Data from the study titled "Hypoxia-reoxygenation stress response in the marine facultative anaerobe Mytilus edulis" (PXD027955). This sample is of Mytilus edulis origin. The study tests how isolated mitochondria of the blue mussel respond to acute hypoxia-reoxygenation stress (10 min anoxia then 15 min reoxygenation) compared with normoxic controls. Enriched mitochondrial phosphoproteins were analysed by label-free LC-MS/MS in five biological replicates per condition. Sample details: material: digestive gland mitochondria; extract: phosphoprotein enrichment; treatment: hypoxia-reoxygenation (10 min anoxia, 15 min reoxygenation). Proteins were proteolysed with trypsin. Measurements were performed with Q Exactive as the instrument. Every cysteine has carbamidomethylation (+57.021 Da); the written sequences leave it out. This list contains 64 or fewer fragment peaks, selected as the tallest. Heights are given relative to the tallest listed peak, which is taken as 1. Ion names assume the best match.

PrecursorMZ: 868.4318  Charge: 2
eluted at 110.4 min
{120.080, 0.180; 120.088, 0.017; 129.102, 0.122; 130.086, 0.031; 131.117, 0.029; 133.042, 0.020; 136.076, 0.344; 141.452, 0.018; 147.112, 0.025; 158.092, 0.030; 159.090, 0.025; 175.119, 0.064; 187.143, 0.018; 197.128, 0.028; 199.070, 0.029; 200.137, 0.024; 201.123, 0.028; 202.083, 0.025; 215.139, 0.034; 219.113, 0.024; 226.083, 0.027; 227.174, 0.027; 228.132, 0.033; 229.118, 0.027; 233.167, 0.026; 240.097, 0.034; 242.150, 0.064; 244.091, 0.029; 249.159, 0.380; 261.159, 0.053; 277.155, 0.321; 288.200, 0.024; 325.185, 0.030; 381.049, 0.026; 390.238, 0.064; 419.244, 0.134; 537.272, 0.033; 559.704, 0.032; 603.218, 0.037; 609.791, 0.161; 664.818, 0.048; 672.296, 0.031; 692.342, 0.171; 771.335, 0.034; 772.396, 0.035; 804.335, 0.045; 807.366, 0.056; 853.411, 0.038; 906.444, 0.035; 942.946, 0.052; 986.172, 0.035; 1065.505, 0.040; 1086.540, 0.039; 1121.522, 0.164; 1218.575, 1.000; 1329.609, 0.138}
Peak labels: 175.119 = y1 | 288.200 = y2 | 419.244 = y3 | 692.342 = y6 | 807.366 = y7 | 1121.522 = y11 | 1218.575 = y12 | 609.791 = y12^2 | 277.155 = b2 | 390.238 = b3 | 158.092 = y1-NH3 | 1329.609 = y13-NH3 | 664.818 = y13-H2O^2 | 249.159 = a2 | 201.123 = int(SL) | 202.083 = int(GGS) | 227.174 = int(IL) | 229.118 = int(LD) | 242.150 = int(LQ) | 136.076 = Imm-Y
Plausible peptides:
- YILQPGGSLDASDMLR (0.90)
PTMs: none
Calculated monoisotopic mass: 1734.8611 Da
Cleavages seen: 9 of 15
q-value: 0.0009
Protein match: THOP1 (MEDL_68203, A0A8S3VGP3)
Precursor neutral mass: 1734.849 Da
Order not fixed by the main ion series: Y1-I2, G6-L9, A11-D13